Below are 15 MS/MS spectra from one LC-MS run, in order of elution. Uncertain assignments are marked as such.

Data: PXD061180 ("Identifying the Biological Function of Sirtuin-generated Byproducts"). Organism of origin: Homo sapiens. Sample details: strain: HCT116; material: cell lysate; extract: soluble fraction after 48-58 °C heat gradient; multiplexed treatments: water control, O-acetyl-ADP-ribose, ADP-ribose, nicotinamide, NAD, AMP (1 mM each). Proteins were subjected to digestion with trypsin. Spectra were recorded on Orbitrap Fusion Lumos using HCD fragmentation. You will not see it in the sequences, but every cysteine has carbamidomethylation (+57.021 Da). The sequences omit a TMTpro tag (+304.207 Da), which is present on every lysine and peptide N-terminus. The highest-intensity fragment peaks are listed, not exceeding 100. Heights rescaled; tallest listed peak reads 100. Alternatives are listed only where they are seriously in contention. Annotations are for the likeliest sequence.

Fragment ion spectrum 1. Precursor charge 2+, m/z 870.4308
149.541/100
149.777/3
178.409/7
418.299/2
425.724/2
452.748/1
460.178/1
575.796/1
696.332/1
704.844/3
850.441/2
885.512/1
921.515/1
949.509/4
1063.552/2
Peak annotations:
- b1, 418.299
- b5, 850.441
- b6-64, 885.512
- a6, 921.515
- b6, 949.509
- b7, 1063.552
Interpretation: INM(ox)NGVNSSNGVVD [90%]
Molecular formula: C64[13C]7H119N19[15N]2O27S | Share of listed intensity explained: 9%

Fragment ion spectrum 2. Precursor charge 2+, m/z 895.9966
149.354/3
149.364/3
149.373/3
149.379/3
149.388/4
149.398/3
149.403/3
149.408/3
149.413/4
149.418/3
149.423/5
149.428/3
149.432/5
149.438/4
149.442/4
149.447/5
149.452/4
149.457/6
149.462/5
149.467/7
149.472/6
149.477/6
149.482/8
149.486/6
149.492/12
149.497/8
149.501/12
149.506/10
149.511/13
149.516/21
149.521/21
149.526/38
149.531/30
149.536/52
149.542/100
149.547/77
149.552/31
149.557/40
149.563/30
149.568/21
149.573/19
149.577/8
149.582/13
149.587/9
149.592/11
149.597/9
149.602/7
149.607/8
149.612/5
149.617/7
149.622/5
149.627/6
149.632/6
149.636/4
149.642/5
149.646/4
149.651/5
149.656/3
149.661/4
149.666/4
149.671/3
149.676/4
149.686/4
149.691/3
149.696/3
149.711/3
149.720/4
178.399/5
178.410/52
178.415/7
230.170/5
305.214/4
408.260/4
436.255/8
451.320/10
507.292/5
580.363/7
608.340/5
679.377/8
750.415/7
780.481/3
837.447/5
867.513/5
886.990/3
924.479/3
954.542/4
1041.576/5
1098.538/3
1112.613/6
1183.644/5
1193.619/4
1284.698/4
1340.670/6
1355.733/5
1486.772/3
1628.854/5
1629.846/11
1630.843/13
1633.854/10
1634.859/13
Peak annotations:
- intact tag, 305.214
- a1, 408.260
- b1, 436.255
- y1, 451.320
- b2, 507.292
- y2, 580.363
- b3, 608.340
- b4, 679.377
- b5, 750.415
- y4, 780.481
- b6, 837.447
- y5, 867.513
- parent-18(2+), 886.990
- b7, 924.479
- y6, 954.542
- y7, 1041.576
- b9, 1098.538
- y8, 1112.613
- y9, 1183.644
- b10-18, 1193.619
- y10, 1284.698
- b11, 1340.670
- y11, 1355.733
Interpretation: MATAASSSSLEK [90%]
Molecular formula: C63[13C]14H133N15[15N]4O26S | Share of listed intensity explained: 11%

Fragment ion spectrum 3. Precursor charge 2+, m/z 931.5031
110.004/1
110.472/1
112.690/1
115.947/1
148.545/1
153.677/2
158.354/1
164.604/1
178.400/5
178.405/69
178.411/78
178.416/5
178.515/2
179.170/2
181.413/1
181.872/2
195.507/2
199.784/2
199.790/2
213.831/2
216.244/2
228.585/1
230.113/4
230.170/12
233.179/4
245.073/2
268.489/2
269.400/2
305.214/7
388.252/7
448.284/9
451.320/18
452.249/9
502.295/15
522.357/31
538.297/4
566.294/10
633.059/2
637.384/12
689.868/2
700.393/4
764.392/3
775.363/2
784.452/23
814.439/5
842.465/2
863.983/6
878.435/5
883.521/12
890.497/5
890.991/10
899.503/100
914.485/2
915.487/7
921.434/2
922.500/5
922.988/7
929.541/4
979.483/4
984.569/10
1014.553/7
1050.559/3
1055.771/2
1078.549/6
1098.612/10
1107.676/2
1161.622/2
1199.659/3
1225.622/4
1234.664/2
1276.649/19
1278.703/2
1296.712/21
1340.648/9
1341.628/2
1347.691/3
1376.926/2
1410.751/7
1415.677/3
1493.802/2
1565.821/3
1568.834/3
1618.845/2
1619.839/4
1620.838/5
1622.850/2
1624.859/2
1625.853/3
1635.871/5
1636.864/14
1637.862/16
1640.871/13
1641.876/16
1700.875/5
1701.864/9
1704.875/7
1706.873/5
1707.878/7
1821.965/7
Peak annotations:
- intact tag, 305.214
- y1, 451.320
- b1, 452.249
- b2-64, 502.295
- y2, 522.357
- a2, 538.297
- b2, 566.294
- y3, 637.384
- b4-64, 700.393
- b4, 764.392
- y4, 784.452
- b5-64, 814.439
- b5, 878.435
- y5, 883.521
- parent-64(2+), 899.503
- b6-64, 915.487
- parent-18(2+), 922.500
- parent-17(2+), 922.988
- b6, 979.483
- y6, 984.569
- b7-64, 1014.553
- a7, 1050.559
- b7, 1078.549
- y7, 1098.612
- b8-64, 1161.622
- y8, 1199.659
- b8, 1225.622
- b9-64, 1276.649
- y9-18, 1278.703
- y9, 1296.712
- b9, 1340.648
- b10-64, 1347.691
- y10, 1410.751
Interpretation: M(ox)NPTNTVFDAK [99%]
Molecular formula: C69[13C]14H134N16[15N]4O25S | Share of listed intensity explained: 49%

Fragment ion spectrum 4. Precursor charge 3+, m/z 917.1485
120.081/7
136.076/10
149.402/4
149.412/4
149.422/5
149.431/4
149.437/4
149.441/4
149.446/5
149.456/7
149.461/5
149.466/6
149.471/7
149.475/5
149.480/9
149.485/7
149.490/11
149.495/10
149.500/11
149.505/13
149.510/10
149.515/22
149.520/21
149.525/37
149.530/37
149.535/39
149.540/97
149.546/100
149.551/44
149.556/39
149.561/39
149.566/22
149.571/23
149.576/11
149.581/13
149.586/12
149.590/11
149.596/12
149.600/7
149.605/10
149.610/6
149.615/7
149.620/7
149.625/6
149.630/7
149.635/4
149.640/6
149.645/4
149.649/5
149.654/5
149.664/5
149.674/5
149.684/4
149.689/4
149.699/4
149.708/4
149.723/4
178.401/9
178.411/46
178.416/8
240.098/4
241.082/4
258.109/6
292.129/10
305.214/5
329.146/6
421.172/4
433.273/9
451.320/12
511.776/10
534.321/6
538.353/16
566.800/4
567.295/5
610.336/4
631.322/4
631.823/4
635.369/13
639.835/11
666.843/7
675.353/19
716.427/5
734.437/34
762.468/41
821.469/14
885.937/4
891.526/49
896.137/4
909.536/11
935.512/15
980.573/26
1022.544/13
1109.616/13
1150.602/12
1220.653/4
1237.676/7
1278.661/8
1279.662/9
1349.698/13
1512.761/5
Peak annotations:
- immonium F, 120.081
- immonium Y, 136.076
- intact tag, 305.214
- int(QEA), 329.146
- int(YQE), 421.172
- b1, 433.273
- y1, 451.320
- b2, 534.321
- y2, 538.353
- y8-18(2+), 610.336
- b3, 635.369
- b4-18, 716.427
- b4, 734.437
- y4, 762.468
- b5, 821.469
- y5-18, 891.526
- y5, 909.536
- b6, 935.512
- y6, 980.573
- b7, 1022.544
- y7, 1109.616
- b8, 1150.602
- y8-17, 1220.653
- y8, 1237.676
- b9, 1278.661
- b9 13C, 1279.662
- b10, 1349.698
- b11, 1512.761
Interpretation: QTTVSNSQQAYQEAFE(-h2o)ISK [85%]
Molecular formula: C108[13C]14H191N27[15N]4O40 | Share of listed intensity explained: 27%

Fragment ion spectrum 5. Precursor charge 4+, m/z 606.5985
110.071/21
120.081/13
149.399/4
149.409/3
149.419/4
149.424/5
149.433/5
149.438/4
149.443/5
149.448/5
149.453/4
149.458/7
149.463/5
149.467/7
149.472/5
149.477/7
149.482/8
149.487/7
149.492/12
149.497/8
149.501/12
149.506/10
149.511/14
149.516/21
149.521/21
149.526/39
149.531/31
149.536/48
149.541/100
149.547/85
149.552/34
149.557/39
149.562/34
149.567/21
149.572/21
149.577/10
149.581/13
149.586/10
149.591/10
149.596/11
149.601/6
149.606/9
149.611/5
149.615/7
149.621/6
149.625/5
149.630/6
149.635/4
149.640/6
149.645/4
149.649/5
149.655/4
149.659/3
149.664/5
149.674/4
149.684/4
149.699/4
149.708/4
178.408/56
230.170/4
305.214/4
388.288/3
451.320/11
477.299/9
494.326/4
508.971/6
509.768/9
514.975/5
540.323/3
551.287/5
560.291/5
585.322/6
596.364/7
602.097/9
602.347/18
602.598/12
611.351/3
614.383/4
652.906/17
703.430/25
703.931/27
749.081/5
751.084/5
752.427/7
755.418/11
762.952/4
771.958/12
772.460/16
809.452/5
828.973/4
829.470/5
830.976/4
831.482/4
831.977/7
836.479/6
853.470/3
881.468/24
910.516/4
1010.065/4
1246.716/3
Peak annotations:
- immonium H, 110.071
- immonium F, 120.081
- intact tag, 305.214
- y1, 451.320
- b2, 477.299
- b6(2+), 509.768
- y10(3+), 514.975
- b7-18(2+), 551.287
- b7(2+), 560.291
- y7(2+), 596.364
- parent-18(4+), 602.097
- parent-17(4+), 602.347
- parent-17(4+) 13C, 602.598
- y2, 611.351
- y8(2+), 652.906
- y9(2+), 703.430
- y9(2+) 13C, 703.931
- b4, 752.427
- y10-18(2+), 762.952
- y10(2+), 771.958
- y10(2+) 13C, 772.460
- y4, 809.452
- y11(2+), 836.479
- a5, 853.470
- b5, 881.468
Interpretation: TAQFEHTILLRPTCK [99%]
Molecular formula: C96[13C]14H181N25[15N]4O29S | Share of listed intensity explained: 23%

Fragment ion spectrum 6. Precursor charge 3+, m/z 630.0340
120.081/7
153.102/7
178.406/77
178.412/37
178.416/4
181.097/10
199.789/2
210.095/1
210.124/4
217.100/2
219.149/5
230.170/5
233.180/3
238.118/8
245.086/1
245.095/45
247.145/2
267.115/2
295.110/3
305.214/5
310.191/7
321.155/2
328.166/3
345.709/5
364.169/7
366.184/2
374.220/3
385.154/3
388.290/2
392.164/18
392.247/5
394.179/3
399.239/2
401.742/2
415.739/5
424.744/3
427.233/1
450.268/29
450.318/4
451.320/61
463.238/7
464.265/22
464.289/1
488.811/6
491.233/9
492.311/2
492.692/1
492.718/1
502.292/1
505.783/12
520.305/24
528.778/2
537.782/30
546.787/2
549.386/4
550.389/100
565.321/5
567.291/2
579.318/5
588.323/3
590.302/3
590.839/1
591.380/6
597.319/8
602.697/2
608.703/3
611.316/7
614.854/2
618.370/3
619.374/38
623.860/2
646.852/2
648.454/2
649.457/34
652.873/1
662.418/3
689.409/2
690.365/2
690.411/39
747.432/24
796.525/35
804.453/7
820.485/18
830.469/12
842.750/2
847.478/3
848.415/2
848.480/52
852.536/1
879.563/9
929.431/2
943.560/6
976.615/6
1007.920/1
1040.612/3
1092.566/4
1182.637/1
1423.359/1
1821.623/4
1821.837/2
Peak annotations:
- immonium F, 120.081
- int(PM(ox)-28), 217.100
- int(FV-28), 219.149
- int(PM(ox)), 245.095
- int(FV), 247.145
- int(M(ox)F-28), 267.115
- int(M(ox)F), 295.110
- intact tag, 305.214
- int(PM(ox)F), 392.164
- b1, 392.247
- int(M(ox)FV), 394.179
- y1, 451.320
- int(PM(ox)FV), 491.233
- a2, 492.311
- b2-18, 502.292
- b2, 520.305
- y2, 550.389
- int(PM(ox)FVV), 590.302
- y8-18(2+), 590.839
- a3, 591.380
- parent-64(3+), 608.703
- b3, 619.374
- y3, 649.457
- a4, 662.418
- b4, 690.411
- b5, 747.432
- y4, 796.525
- a6, 820.485
- b6-18, 830.469
- b6, 848.480
- y5-64, 879.563
- y5, 943.560
- y6-64, 976.615
- y6, 1040.612
- b8, 1092.566
Interpretation: SQVAGTPM(ox)FVVK [99%]
Molecular formula: C73[13C]14H144N16[15N]4O23S | Share of listed intensity explained: 59%

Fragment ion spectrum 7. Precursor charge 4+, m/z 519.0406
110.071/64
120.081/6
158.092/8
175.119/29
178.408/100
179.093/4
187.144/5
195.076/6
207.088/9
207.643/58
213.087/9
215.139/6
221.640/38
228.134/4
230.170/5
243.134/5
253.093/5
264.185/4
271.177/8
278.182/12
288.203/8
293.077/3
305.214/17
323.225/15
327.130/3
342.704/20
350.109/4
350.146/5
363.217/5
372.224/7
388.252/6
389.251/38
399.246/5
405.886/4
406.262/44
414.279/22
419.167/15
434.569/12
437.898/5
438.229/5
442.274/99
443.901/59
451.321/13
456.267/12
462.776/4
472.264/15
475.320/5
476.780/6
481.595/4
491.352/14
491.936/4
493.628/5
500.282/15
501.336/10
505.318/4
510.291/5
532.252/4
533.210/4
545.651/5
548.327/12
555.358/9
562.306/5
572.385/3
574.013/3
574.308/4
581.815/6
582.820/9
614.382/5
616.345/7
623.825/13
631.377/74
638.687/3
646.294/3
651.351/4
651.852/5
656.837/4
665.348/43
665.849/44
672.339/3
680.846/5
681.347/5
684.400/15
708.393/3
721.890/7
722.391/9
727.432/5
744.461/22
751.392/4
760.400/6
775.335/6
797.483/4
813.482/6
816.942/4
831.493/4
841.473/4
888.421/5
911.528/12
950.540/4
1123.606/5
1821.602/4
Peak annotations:
- immonium H, 110.071
- y1-17, 158.092
- y1, 175.119
- int(HS(-h2o)-28), 179.093
- int(TL-28), 187.144
- int(HS(-h2o)), 207.088
- int(PD), 213.087
- int(TL), 215.139
- b1(2+), 221.640
- int(IN), 228.134
- int(LE), 243.134
- int(DH), 253.093
- y2-17, 271.177
- b2(2+), 278.182
- y2, 288.203
- intact tag, 305.214
- int(NPD), 327.130
- b3(2+), 342.704
- int(PDH), 350.146
- y3-17, 372.224
- y3, 389.251
- b4(2+), 399.246
- a1, 414.279
- int(PDHS(-h2o)), 419.167
- b1, 442.274
- b9(3+), 443.901
- b5(2+), 456.267
- b10(3+), 481.595
- y4-18, 500.282
- int(PDHS(-h2o)I), 532.252
- b2, 555.358
- b7(2+), 562.306
- y10(2+), 581.815
- y5, 631.377
- b9-17(2+), 656.837
- b9(2+), 665.348
- b9(2+) 13C, 665.849
- b3, 684.400
- b10(2+), 721.890
- b10(2+) 13C, 722.391
- y6-17, 727.432
- y6, 744.461
- y13-17(2+), 751.392
- b4, 797.483
- y7, 813.482
- b5, 911.528
- y8, 950.540
- b7, 1123.606
Interpretation: HLEINPDHS(-h2o)IIETLR [85%]
Molecular formula: C86[13C]7H150N24[15N]2O27 | Share of listed intensity explained: 62%

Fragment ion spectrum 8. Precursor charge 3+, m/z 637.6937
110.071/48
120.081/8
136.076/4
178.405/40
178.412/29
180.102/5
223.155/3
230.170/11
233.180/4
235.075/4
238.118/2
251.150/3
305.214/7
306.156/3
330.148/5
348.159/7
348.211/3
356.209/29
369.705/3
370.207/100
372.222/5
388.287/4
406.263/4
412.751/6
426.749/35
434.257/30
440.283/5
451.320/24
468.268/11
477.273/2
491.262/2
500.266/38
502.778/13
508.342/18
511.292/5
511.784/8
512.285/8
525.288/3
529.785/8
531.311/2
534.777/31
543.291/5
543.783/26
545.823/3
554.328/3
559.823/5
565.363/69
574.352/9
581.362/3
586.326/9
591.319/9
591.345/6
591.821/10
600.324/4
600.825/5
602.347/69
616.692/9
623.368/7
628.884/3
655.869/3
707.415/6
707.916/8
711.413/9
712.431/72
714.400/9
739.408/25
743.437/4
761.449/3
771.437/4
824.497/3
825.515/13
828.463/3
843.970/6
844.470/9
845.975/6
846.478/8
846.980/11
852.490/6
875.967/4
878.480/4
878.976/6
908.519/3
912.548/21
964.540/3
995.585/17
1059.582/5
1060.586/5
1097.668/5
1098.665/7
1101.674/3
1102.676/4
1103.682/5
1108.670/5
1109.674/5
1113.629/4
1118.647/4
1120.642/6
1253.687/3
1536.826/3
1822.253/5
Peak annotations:
- immonium H, 110.071
- immonium F, 120.081
- int(HL-28), 223.155
- int(M(ox)S), 235.075
- int(HL), 251.150
- intact tag, 305.214
- int(PAH), 306.156
- int(LM(ox)S-18), 330.148
- int(LM(ox)S), 348.159
- b4(2+), 370.207
- a1, 406.263
- b5(2+), 426.749
- b1, 434.257
- y1, 451.320
- b6-18(2+), 491.262
- b6(2+), 500.266
- y2, 508.342
- b2, 531.311
- b7-18(2+), 534.777
- b7(2+), 543.783
- y3, 565.363
- a3, 574.352
- b8-18(2+), 591.319
- b8-18(2+) 13C, 591.821
- b8(2+), 600.324
- b8(2+) 13C, 600.825
- b3, 602.347
- a4, 711.413
- y4, 712.431
- b4, 739.408
- a5, 824.497
- y5, 825.515
- b5, 852.490
- y6, 912.548
- y7-64, 995.585
- y7, 1059.582
- y7 13C, 1060.586
- y8-64, 1108.670
- y8-64 13C, 1109.674
Interpretation: EPAHLM(ox)SLFGGK [99%]
Molecular formula: C74[13C]14H141N17[15N]4O23S | Share of listed intensity explained: 65%

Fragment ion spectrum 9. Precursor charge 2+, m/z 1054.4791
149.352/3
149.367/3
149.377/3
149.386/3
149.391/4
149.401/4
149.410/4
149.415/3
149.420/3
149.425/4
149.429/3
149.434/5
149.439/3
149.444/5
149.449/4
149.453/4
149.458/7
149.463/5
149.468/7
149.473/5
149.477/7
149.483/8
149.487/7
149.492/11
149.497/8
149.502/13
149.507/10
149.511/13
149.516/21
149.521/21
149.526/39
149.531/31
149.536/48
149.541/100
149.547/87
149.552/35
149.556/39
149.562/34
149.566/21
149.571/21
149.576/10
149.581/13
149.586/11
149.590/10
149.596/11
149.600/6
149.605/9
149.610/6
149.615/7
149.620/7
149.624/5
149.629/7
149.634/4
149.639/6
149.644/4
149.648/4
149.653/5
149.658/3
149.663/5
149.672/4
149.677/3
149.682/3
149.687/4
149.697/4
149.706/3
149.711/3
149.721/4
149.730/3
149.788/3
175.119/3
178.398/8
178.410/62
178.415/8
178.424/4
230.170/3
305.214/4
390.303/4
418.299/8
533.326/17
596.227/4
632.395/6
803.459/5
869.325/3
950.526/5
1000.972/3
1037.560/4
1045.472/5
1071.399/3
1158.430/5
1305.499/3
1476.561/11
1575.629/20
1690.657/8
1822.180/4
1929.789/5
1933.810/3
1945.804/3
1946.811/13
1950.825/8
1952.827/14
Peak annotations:
- y1, 175.119
- intact tag, 305.214
- a1, 390.303
- b1, 418.299
- b2, 533.326
- y4, 596.227
- b3, 632.395
- b5, 803.459
- y7, 869.325
- b6, 950.526
- b7, 1037.560
- parent-18(2+), 1045.472
- y8, 1071.399
- y9, 1158.430
- y10, 1305.499
- y12, 1476.561
- y13, 1575.629
- y14, 1690.657
Interpretation: LDVGNFSW(ox)GSECCTR [40%]

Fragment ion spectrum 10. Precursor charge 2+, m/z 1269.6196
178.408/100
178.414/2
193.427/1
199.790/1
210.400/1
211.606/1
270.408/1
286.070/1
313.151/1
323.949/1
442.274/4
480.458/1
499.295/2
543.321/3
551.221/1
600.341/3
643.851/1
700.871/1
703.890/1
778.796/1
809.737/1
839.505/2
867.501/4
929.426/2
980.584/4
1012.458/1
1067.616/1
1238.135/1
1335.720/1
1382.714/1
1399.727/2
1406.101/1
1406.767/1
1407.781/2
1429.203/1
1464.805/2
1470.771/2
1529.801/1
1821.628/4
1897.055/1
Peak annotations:
- y2, 313.151
- b1, 442.274
- b2, 543.321
- b3, 600.341
- a6, 839.505
- b6, 867.501
- b7, 980.584
- b8, 1067.616
- b11-17, 1382.714
- b11, 1399.727
- b12-64, 1406.767
- b12, 1470.771
Interpretation: HTGPGILSM(ox)ANAGPNTNGSQFF [90%]
Molecular formula: C104[13C]7H169N29[15N]2O35S | Share of listed intensity explained: 17%

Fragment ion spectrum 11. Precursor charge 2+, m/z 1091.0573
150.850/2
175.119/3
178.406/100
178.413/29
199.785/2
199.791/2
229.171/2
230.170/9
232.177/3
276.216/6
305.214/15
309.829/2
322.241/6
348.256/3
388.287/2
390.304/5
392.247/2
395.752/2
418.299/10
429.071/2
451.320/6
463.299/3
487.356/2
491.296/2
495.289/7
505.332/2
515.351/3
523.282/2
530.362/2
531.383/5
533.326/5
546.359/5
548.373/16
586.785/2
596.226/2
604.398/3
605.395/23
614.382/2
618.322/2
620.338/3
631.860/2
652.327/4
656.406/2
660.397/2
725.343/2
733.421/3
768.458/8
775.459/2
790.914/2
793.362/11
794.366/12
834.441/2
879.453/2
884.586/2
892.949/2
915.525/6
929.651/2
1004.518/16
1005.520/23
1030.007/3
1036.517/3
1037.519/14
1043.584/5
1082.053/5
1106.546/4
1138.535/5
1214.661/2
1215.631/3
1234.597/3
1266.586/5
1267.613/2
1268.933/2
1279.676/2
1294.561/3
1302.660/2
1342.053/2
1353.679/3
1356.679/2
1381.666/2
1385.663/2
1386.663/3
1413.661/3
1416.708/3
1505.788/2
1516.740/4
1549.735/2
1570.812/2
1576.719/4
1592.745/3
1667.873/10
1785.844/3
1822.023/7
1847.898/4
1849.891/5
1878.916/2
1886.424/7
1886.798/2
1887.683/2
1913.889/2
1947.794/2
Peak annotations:
- intact tag, 305.214
- y1, 451.320
- a1, 495.289
- b1, 523.282
- y2-18, 530.362
- y2, 548.373
- y3, 605.395
- b2, 652.327
- y4, 768.458
- b4, 879.453
- y5, 915.525
- y7, 1043.584
- parent-18(2+), 1082.053
- b7, 1138.535
- y9, 1215.631
- b9, 1266.586
- y10, 1302.660
- a10, 1385.663
- a10 13C, 1386.663
- b10, 1413.661
- y11, 1416.708
- b11, 1576.719
Interpretation: W(diox)ELNSGDGAFYGPK [85%]
Molecular formula: C87[13C]14H147N19[15N]4O30 | Share of listed intensity explained: 23%

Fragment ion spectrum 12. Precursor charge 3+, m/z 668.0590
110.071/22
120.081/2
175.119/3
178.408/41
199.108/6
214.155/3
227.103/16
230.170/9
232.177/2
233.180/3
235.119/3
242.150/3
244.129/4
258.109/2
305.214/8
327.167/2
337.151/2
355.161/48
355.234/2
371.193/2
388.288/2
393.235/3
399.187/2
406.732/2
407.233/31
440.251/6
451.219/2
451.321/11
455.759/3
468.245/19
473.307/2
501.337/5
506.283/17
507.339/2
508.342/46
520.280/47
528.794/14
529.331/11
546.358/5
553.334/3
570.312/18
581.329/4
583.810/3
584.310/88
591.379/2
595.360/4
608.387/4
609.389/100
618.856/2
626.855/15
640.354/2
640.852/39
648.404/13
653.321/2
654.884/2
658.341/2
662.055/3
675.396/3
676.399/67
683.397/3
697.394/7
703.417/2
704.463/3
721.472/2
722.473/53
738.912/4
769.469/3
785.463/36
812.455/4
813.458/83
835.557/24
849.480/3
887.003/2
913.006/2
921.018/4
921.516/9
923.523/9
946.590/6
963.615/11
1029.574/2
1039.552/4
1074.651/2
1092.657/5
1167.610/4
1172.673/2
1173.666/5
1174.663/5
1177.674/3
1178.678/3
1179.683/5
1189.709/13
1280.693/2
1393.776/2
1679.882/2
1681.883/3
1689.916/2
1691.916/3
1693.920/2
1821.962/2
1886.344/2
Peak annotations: no ion series assigned
Interpretation: unassigned

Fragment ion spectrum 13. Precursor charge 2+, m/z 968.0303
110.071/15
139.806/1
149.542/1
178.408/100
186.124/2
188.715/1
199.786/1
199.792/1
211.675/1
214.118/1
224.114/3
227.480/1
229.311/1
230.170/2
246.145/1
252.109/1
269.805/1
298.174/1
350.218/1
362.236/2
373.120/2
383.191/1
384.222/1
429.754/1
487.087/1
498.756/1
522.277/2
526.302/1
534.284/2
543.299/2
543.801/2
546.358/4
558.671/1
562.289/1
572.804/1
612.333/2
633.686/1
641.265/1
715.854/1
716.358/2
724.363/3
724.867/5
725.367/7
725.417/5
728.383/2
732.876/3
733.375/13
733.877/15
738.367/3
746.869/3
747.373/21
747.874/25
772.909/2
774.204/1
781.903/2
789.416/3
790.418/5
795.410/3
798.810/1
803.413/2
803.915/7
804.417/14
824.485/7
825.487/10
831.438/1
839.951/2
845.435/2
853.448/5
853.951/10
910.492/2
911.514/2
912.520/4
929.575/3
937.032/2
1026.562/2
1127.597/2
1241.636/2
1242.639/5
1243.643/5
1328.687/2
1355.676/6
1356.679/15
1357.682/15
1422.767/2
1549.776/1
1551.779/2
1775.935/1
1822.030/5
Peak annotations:
- immonium H, 110.071
- b1, 362.236
- b3, 612.333
- b4, 725.417
- b12-17(2+), 738.367
- b12(2+), 746.869
- b13(2+), 803.413
- b5, 824.485
- y8, 910.492
- b6, 911.514
- b10, 1241.636
- b11, 1355.676
Interpretation: GYSLVSGGTDNHLVLV [90%]
Molecular formula: C80[13C]7H140N20[15N]2O27 | Share of listed intensity explained: 12%

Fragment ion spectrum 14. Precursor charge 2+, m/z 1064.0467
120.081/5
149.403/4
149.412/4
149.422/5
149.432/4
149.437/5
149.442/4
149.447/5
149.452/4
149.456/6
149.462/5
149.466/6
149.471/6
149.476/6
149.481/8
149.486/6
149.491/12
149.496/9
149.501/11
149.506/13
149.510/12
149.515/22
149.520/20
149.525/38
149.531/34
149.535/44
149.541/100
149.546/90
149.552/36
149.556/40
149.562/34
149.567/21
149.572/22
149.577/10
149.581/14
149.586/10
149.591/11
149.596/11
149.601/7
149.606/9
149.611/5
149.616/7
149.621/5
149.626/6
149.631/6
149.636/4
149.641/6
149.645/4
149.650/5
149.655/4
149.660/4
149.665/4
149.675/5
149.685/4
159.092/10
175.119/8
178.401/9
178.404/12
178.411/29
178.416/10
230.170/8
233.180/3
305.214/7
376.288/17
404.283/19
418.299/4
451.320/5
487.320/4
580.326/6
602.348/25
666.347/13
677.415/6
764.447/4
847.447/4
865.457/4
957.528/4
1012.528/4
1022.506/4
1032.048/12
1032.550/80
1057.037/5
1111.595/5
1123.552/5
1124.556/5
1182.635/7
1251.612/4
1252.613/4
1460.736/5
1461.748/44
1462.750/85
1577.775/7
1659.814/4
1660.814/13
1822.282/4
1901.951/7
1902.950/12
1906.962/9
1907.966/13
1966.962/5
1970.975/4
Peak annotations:
- immonium F, 120.081
- immonium W, 159.092
- y1, 175.119
- intact tag, 305.214
- a1, 376.288
- b1, 404.283
- b2-64, 487.320
- b3-64, 602.348
- b3, 666.347
- y8, 1022.506
- parent-64(2+), 1032.048
- y9, 1123.552
- y9 13C, 1124.556
- y10, 1251.612
- y10 13C, 1252.613
- y12, 1461.748
- y14-64, 1659.814
Interpretation: VM(ox)DPLQTASVQWFER [50%]

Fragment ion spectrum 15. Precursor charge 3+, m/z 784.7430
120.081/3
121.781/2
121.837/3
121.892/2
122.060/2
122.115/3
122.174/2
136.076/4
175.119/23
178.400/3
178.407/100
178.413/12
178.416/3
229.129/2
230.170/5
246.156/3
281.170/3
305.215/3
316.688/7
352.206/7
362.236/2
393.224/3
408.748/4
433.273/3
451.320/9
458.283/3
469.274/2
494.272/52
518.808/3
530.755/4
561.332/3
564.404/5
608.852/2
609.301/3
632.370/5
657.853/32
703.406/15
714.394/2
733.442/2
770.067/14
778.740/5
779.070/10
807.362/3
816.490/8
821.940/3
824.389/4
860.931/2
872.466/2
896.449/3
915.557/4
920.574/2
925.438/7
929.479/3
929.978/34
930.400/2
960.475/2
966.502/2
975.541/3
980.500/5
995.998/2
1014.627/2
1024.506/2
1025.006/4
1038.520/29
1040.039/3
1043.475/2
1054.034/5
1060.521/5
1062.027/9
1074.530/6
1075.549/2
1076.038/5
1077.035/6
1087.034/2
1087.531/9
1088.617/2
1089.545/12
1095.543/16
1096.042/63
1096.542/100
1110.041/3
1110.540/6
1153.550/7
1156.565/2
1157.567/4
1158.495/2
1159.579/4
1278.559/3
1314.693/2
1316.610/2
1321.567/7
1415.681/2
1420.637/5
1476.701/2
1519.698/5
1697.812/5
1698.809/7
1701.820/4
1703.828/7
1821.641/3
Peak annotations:
- immonium F, 120.081
- immonium Y, 136.076
- y1, 175.119
- y2-17, 229.129
- y2, 246.156
- intact tag, 305.215
- b1, 362.236
- y3, 393.224
- b2, 433.273
- y4, 494.272
- b3, 561.332
- y5, 609.301
- b4, 632.370
- b5, 703.406
- parent-18(3+), 778.740
- parent-17(3+), 779.070
- y7-17, 807.362
- b6, 816.490
- y7, 824.389
- y15(2+), 860.931
- y16(2+), 896.449
- b7, 915.557
- y8, 925.438
- y17(2+), 960.475
- y18(2+), 995.998
- b8, 1014.627
- y9, 1038.520
- y10-17, 1158.495
- b10, 1314.693
- y11-17, 1321.567
- y12-17, 1420.637
- y13-17, 1519.698
- y15-17, 1703.828
Interpretation: GAQAAIVVYDITNTDTFAR with a sodium ion in place of a proton (+21.982 Da) (unlocalised) [90%]